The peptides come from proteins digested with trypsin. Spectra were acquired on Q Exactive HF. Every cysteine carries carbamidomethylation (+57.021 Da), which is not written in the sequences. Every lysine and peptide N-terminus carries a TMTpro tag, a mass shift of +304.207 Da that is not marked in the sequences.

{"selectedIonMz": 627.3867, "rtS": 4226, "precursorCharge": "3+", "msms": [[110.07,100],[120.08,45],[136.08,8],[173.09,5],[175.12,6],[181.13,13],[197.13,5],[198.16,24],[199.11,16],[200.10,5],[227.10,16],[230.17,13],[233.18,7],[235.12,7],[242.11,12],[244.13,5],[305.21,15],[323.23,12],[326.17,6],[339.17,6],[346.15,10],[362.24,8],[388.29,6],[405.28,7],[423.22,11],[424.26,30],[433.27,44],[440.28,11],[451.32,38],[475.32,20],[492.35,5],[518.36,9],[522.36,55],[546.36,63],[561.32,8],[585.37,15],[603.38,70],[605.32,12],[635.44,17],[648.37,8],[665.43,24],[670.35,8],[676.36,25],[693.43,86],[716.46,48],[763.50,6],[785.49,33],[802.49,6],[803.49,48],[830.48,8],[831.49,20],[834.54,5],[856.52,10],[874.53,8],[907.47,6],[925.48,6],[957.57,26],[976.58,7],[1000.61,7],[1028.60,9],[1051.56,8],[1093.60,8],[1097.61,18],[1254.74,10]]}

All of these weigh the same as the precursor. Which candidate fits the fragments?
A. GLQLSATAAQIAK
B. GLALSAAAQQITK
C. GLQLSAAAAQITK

Result: A, GLQLSATAAQIAK.

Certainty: 0.99
Marked peaks: 244.13: int. ATA, 305.21: whole tag, 362.24: b1+, 451.32: y1+, 475.32: b2+, 522.36: y2+, 585.37: b3-H2O+, 603.38: b3+, 635.44: y3+, 716.46: b4+, 763.50: y4+, 785.49: b5-H2O+, 803.49: b5+, 834.54: y5+, 856.52: b6-H2O+, 874.53: b6+, 957.57: b7-H2O+, 1028.60: b8-H2O+